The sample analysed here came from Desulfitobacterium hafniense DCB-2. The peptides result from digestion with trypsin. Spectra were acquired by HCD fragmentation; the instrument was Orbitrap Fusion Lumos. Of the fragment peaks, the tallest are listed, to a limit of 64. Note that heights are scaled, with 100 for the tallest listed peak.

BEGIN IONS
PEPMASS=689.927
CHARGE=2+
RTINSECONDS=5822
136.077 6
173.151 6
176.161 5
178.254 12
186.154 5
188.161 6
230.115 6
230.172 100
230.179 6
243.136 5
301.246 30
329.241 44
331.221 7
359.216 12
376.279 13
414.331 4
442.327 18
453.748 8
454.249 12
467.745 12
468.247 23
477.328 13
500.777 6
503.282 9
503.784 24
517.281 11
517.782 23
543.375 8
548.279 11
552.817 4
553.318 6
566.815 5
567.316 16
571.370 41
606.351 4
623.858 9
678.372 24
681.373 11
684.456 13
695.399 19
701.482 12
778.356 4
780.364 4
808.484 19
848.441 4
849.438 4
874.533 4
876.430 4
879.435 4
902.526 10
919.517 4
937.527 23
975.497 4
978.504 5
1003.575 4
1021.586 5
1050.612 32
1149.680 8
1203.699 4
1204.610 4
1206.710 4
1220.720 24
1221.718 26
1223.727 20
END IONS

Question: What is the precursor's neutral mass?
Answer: Take the m/z, subtract 1.00728, multiply what remains by 2, and you get 1377.839 Da.

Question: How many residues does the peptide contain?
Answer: It contains 7 residues.

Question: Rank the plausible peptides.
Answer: {"[TMT6plex]-VIEIW[Dioxidation]TK[TMT6plex]": "90%"}

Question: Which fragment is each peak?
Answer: 230.172 is whole tag; 301.246 is a1; 329.241 is b1; 376.279 is y1; 414.331 is a2; 442.327 is b2; 477.328 is y2; 543.375 is a3; 571.370 is b3; 678.372 is y3-NH3; 684.456 is b4; 695.399 is y3; 808.484 is y4; 874.533 is a5; 902.526 is b5; 919.517 is y5-H2O; 937.527 is y5; 1003.575 is b6; 1050.612 is y6

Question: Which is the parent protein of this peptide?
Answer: DNA-directed RNA polymerase subunit beta' (rpoC, B8G1V9), residues 657 to 663.

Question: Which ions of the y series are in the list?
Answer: y1, y2, y3, y4, y5 and y6.